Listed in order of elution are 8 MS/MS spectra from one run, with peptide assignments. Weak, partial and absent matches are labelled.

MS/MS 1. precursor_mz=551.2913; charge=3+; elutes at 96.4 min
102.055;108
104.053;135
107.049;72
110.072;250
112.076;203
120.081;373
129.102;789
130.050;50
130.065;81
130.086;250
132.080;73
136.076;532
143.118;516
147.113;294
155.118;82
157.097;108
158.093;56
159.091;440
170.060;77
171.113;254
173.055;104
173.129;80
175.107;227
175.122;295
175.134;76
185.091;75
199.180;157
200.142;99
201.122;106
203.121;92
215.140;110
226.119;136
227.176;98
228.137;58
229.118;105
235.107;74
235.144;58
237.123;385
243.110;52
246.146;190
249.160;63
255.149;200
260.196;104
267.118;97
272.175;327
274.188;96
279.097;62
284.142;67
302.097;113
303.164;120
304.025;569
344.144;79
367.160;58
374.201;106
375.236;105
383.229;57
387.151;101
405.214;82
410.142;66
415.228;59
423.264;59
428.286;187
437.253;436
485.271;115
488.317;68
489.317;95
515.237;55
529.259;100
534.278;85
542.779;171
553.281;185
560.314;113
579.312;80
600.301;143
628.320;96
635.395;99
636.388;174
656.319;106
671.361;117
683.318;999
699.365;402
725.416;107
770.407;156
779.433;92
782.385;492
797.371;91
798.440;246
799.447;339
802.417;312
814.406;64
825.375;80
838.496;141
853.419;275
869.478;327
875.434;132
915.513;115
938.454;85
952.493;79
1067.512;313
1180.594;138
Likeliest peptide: VAGDKLDVAVMDYVR isolated at M+1 [99%]
Formula: C72H119N19O23S
Source protein: Cell shape-determining protein MreB (mreB, A0AAI8MQJ2)
Organism: Helicobacter cinaedi
Precursor neutral mass: 1650.852 Da (M+1 peak)
Explained peaks: 175.122 is y1, 274.188 is y2, 437.253 is y3, 683.318 is y5, 782.385 is y6, 853.419 is y7, 952.493 is y8, 1067.512 is y9, 1180.594 is y10, 171.113 is b2, 228.137 is b3, 699.365 is b7, 798.440 is b8, 869.478 is b9, 158.093 is y1-NH3, 143.118 is a2, 200.142 is a3, 104.053 is M immonium, 136.076 is Y immonium, 799.447 is b8 isotope

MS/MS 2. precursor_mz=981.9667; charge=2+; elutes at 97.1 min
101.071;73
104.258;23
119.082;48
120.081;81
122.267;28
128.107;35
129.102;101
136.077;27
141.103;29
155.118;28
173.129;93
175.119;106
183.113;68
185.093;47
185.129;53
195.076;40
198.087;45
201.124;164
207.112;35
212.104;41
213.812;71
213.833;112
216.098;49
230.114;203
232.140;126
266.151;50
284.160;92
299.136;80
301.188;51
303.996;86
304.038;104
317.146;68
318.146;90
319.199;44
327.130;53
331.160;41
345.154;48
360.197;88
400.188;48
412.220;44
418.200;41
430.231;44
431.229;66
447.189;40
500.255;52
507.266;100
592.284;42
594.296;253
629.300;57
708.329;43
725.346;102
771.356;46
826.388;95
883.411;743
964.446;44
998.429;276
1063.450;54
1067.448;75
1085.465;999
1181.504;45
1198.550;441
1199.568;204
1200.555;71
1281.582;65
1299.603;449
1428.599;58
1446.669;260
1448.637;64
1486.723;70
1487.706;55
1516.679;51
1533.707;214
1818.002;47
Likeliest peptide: VTTQSFTLSN[Deamidated]GTMSFQGR [99%]
Formula: C83H131N23O30S
Precursor error: +1.8 ppm
Source protein: Uncharacterized protein (HCBAA847_1755, A0AAI8MNH9)
Organism: Helicobacter cinaedi
Precursor neutral mass: 1961.919 Da
Explained peaks: 175.119 is y1, 232.140 is y2, 360.197 is y3, 507.266 is y4, 594.296 is y5, 725.346 is y6, 826.388 is y7, 883.411 is y8, 998.429 is y9, 1085.465 is y10, 1198.550 is y11, 1299.603 is y12, 1446.669 is y13, 1533.707 is y14, 201.124 is b2, 430.231 is b4, 1067.448 is y10-H2O, 1281.582 is y12-H2O, 1516.679 is y14-NH3, 183.113 is b2-H2O, 284.160 is b3-H2O, 412.220 is b4-H2O, 173.129 is a2, 198.087 is int QS-H2O, 212.104 is int TQ-H2O, 216.098 is int QS, 230.114 is int TQ, 299.136 is int TQS-H2O, 317.146 is int TQS, 331.160 is int TTQ, 101.071 is Q immonium, 120.081 is F immonium

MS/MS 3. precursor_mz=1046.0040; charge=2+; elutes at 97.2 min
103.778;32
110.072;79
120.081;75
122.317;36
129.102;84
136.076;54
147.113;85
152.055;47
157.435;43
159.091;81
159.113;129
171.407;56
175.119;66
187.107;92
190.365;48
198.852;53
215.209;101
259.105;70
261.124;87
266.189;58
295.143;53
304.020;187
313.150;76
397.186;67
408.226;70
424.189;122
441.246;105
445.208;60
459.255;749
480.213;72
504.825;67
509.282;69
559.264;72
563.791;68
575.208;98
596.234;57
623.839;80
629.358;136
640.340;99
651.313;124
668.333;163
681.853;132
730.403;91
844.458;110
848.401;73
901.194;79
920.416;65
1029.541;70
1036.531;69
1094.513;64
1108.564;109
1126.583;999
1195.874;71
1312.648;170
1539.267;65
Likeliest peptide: SVGNSN[Deamidated]AFWPGQNTGLPGGTK isolated at M+1 [80%]; SVGN[Deamidated]SNAFWPGQNTGLPGGTK isolated at M+1 [10%]
Source protein: Outer membrane protein (HCBAA847_1211, A0AAI8QH53)
Organism: Helicobacter cinaedi
Precursor neutral mass: 2089.993 Da (M+1 peak)
Explained peaks for the first candidate: 147.113 is y1, 459.255 is y5, 629.358 is y7, 730.403 is y8, 844.458 is y9, 1029.541 is y11, 1126.583 is y12, 563.791 is y12²⁺, 1312.648 is y13, 187.107 is b2, 445.208 is b5, 129.102 is y1-H2O, 441.246 is y5-H2O, 1108.564 is y12-H2O, 159.113 is a2, 259.105 is int GNS, 313.150 is int PGGT, 120.081 is F immonium, 159.091 is W immonium

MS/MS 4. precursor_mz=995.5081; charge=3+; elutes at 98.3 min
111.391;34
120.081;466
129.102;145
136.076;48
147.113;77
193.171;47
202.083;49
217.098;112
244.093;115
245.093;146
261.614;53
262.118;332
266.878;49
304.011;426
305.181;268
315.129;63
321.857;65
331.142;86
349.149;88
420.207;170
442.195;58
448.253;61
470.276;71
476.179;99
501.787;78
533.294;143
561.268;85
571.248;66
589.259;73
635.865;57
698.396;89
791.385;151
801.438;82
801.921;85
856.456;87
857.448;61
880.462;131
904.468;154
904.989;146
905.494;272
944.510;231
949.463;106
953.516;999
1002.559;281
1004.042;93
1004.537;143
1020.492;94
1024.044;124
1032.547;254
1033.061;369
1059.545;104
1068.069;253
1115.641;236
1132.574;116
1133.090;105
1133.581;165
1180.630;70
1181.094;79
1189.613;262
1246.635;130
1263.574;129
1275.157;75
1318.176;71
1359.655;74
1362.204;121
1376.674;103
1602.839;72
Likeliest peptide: FNSSGINEAGTPPPRPMDIPPFKIDGTK isolated at M+1 [98%]
Formula: C133H207N35O41S
Source protein: Ubiquinol cytochrome c oxidoreductase (petA, A0AAI8MKN1)
Organism: Helicobacter cinaedi
Precursor neutral mass: 2983.502 Da (M+1 peak)
Explained peaks: 147.113 is y1, 305.181 is y3, 420.207 is y4, 533.294 is y5, 1002.559 is y9, 501.787 is y9²⁺, 1115.641 is y10, 856.456 is y15²⁺, 904.989 is y16²⁺, 953.516 is y17²⁺, 1004.042 is y18²⁺, 1032.547 is y19²⁺, 1068.069 is y20²⁺, 1132.574 is y21²⁺, 1189.613 is y22²⁺, 1318.176 is y25²⁺, 262.118 is b2, 349.149 is b3, 129.102 is y1-H2O, 944.510 is y17-H2O²⁺, 1024.044 is y19-NH3²⁺, 1059.545 is y20-NH3²⁺, 1181.094 is y22-NH3²⁺, 245.093 is b2-NH3, 331.142 is b3-H2O, 476.179 is b5-NH3, 589.259 is b6-NH3, 1359.655 is b26-H2O²⁺, 202.083 is int NS, 244.093 is int NE, 315.129 is int NEA, 470.276 is int PPFK, 120.081 is F immonium, 905.494 is y16²⁺ isotope, 1004.537 is y18²⁺ isotope

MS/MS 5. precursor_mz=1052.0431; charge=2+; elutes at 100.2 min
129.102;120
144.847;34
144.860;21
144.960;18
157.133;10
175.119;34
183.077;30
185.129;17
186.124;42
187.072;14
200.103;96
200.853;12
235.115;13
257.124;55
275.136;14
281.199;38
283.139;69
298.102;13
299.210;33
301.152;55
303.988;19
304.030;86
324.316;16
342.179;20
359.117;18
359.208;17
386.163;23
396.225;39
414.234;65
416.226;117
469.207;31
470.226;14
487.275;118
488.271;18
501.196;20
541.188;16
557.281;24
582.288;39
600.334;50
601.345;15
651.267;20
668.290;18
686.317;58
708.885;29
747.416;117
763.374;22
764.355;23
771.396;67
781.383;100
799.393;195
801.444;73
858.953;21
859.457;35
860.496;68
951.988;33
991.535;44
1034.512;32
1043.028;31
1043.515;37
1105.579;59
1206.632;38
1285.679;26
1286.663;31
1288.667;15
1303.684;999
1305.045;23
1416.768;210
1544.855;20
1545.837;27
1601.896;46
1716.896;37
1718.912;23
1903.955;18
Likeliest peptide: AQGEN[Deamidated]GKLPTNMIFIAGPSR isolated at M+1 [90%]
Formula: C91H148N26O29S
Precursor neutral mass: 2102.072 Da (M+1 peak)
Explained peaks: 175.119 is y1, 359.208 is y3, 416.226 is y4, 747.416 is y7, 860.496 is y8, 991.535 is y9, 1105.579 is y10, 1206.632 is y11, 1303.684 is y12, 1416.768 is y13, 708.885 is y13²⁺, 1544.855 is y14, 1601.896 is y15, 801.444 is y15²⁺, 1716.896 is y16, 858.953 is y16²⁺, 951.988 is y18²⁺, 200.103 is b2, 257.124 is b3, 386.163 is b4, 501.196 is b5, 686.317 is b7, 799.393 is b8, 342.179 is y3-NH3, 1285.679 is y12-H2O, 1286.663 is y12-NH3, 183.077 is b2-NH3, 541.188 is b6-NH3, 668.290 is b7-H2O, 781.383 is b8-H2O, 771.396 is a8, 1043.028 is parent-NH3²⁺, 157.133 is int IA-CO, 185.129 is int IA, 186.124 is int GK, 187.072 is int GE, 299.210 is int GKL, 301.152 is int N[Deamidated]GK, 359.117 is int GEN[Deamidated]G, 414.234 is int N[Deamidated]GKL, 859.457 is y16²⁺ isotope

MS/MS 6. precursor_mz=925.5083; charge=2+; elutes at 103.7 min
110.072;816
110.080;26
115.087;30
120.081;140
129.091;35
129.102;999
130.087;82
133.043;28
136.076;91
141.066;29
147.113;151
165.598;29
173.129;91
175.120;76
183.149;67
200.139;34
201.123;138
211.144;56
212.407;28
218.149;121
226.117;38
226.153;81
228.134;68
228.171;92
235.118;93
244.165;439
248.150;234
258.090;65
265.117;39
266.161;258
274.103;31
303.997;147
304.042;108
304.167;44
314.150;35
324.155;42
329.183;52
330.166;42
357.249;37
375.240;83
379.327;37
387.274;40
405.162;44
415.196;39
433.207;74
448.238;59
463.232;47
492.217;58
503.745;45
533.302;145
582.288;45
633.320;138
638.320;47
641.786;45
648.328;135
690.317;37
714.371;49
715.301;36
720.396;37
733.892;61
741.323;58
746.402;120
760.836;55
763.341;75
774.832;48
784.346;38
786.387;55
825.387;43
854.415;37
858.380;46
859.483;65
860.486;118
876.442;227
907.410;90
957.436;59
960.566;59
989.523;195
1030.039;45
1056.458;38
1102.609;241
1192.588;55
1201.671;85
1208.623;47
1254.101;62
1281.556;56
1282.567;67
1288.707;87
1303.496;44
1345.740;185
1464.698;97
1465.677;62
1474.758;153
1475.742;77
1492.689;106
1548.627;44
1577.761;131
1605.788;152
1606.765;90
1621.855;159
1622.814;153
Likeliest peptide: VKFEGSVLILDDSSIAR isolated at M+1 [99%]
Formula: C82H137N21O27
Source protein: CheW-like protein (HCBAA847_2082, A0AAI8QHZ8)
Organism: Helicobacter cinaedi
Precursor neutral mass: 1849.002 Da (M+1 peak)
Explained peaks: 175.120 is y1, 533.302 is y5, 876.442 is y8, 989.523 is y9, 1102.609 is y10, 1288.707 is y12, 1345.740 is y13, 1474.758 is y14, 1621.855 is y15, 228.171 is b2, 375.240 is b3, 648.328 is b6, 860.486 is b8, 1201.671 is b11, 211.144 is b2-NH3, 274.103 is int EGS, 120.081 is F immonium

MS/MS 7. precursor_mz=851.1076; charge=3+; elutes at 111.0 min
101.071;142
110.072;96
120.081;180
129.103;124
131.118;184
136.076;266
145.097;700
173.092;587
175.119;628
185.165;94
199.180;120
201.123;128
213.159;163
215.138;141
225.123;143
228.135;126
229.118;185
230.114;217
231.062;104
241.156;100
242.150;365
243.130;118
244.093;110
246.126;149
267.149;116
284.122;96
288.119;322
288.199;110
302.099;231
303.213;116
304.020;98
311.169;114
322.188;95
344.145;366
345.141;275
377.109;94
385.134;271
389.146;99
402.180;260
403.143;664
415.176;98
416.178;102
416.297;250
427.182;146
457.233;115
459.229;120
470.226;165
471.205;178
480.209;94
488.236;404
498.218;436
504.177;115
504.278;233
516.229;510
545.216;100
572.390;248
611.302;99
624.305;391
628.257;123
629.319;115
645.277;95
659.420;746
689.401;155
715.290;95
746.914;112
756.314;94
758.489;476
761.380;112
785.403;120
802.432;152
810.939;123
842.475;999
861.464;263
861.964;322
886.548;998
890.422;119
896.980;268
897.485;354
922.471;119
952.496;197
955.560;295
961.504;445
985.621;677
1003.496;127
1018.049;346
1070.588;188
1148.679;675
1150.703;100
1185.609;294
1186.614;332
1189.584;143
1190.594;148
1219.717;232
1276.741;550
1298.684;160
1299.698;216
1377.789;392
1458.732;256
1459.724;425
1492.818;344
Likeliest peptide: TADDLIEATQDTGAYVQVSGVLKR isolated at M+1 [99%]
Formula: C109H180N30O40
Source protein: Aspartate ammonia-lyase (aspA, A0AAI8QH55)
Organism: Helicobacter cinaedi
Precursor neutral mass: 2550.301 Da (M+1 peak)
Explained peaks: 175.119 is y1, 303.213 is y2, 416.297 is y3, 572.390 is y5, 659.420 is y6, 758.489 is y7, 886.548 is y8, 985.621 is y9, 1148.679 is y10, 1219.717 is y11, 1276.741 is y12, 1377.789 is y13, 689.401 is y13²⁺, 1492.818 is y14, 746.914 is y14²⁺, 810.939 is y15²⁺, 861.464 is y16²⁺, 896.980 is y17²⁺, 961.504 is y18²⁺, 1018.049 is y19²⁺, 173.092 is b2, 288.119 is b3, 403.143 is b4, 516.229 is b5, 629.319 is b6, 802.432 is y15-NH3²⁺, 952.496 is y18-H2O²⁺, 385.134 is b4-H2O, 498.218 is b5-H2O, 611.302 is b6-H2O, 145.097 is a2, 488.236 is a5, 185.165 is int VL-CO, 201.123 is int DL-CO, 213.159 is int VL, 228.135 is int VQ, 229.118 is int DL, 230.114 is int TQ, 231.062 is int DD, 244.093 is int QD, 302.099 is int ADD, 344.145 is int DDL, 345.141 is int TQD, 416.178 is int ATQD, 457.233 is int DDLI, 101.071 is Q immonium, 136.076 is Y immonium, 861.964 is y16²⁺ isotope, 897.485 is y17²⁺ isotope

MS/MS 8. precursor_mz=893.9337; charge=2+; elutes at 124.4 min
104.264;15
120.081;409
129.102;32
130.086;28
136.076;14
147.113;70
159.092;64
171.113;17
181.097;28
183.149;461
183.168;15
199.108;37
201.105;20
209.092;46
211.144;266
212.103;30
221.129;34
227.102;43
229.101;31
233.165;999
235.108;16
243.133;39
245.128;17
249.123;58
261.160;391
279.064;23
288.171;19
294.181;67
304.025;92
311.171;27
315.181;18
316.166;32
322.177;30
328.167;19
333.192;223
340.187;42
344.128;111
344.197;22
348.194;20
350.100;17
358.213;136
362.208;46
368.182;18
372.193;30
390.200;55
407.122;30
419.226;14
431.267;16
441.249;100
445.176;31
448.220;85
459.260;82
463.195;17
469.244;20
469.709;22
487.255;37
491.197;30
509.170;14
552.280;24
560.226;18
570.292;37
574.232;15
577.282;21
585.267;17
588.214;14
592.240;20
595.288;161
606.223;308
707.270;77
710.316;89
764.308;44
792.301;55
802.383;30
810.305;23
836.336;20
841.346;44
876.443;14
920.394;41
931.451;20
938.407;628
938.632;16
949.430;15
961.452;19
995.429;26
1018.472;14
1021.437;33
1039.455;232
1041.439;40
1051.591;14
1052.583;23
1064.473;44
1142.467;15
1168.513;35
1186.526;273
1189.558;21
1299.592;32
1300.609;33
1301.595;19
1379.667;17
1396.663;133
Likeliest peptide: FIEPIFTPMDFDWK isolated at M+1 [99%]
Formula: C88H120N16O22S
Source protein: Ferrous iron transport protein B (feoB, A0AAI8MN97)
Organism: Helicobacter cinaedi
Precursor neutral mass: 1785.853 Da (M+1 peak)
Explained peaks: 147.113 is y1, 333.192 is y2, 448.220 is y3, 595.288 is y4, 710.316 is y5, 938.407 is y7, 469.709 is y7²⁺, 1039.455 is y8, 1186.526 is y9, 1396.663 is y11, 261.160 is b2, 390.200 is b3, 487.255 is b4, 129.102 is y1-H2O, 130.086 is y1-NH3, 315.181 is y2-H2O, 316.166 is y2-NH3, 577.282 is y4-H2O, 920.394 is y7-H2O, 1021.437 is y8-H2O, 1168.513 is y9-H2O, 372.193 is b3-H2O, 469.244 is b4-H2O, 233.165 is a2, 362.208 is a3, 459.260 is a4, 171.113 is int TP-CO, 181.097 is int TP-H2O, 183.149 is int PI-CO, 199.108 is int TP, 201.105 is int PM-CO, 209.092 is int EP-H2O, 211.144 is int PI, 221.129 is int FT-CO, 227.102 is int EP, 229.101 is int PM, 243.133 is int IE, 249.123 is int FT, 322.177 is int IEP-H2O, 340.187 is int IEP, 344.128 is int PMD, 358.213 is int PIF, 445.176 is int TPMD, 491.197 is int PMDF, 509.170 is int MDFD, 606.223 is int PMDFD, 792.301 is int PMDFDW, 120.081 is F immonium, 159.092 is W immonium

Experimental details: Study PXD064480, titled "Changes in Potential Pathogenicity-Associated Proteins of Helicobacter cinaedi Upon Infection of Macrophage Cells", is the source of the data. Taxon: Helicobacter cinaedi CCUG 18818 = ATCC BAA-847. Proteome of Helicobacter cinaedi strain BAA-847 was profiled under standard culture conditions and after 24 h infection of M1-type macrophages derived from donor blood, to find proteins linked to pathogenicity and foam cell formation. Recorded for this sample: strain: ATCC BAA-847. For digestion, trypsin was used. Instrument | Q Exactive HF.